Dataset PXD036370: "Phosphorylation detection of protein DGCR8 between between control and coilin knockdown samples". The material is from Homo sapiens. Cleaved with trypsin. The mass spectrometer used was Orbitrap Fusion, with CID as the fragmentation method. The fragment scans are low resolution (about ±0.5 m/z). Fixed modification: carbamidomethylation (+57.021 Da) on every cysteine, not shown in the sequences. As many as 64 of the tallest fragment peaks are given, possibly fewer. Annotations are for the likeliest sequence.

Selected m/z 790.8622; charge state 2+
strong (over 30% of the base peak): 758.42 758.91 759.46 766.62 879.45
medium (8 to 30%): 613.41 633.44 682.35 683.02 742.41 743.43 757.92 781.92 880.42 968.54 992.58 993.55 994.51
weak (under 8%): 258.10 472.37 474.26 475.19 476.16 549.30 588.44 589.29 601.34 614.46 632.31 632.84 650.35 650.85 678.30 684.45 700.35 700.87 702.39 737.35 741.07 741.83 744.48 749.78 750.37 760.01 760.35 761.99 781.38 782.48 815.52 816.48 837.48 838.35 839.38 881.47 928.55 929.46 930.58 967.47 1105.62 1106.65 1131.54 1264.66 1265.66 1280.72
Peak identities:
- 879.45: y6
- 683.02: y10++
- 992.58: y7
- 742.41: y5
- 993.55: y7 isotope
- 880.42: y6 isotope
- 633.44: y9++
- 781.92: precursor-H2O++
- 613.41: y4
- 743.43: y5 isotope
- 968.54: b8
- 839.38: b7
- 1105.62: y8
- 702.39: b6
- 614.46: y4 isotope
- 476.16: b4
- 589.29: b5
- 1131.54: b9
- 1106.65: y8 isotope
- 684.45: b6-H2O
Best match: SEVCILHEYM[Oxidation]QR (confident)
Modified residues: oxidation on M10; Molecular formula: C66H105N19O22S2; Precursor error: -1.6 ppm; Bond coverage: 8 of 11; Observed mass: 1579.710 Da; Residues the ladder does not order: S1-E2, M10-R12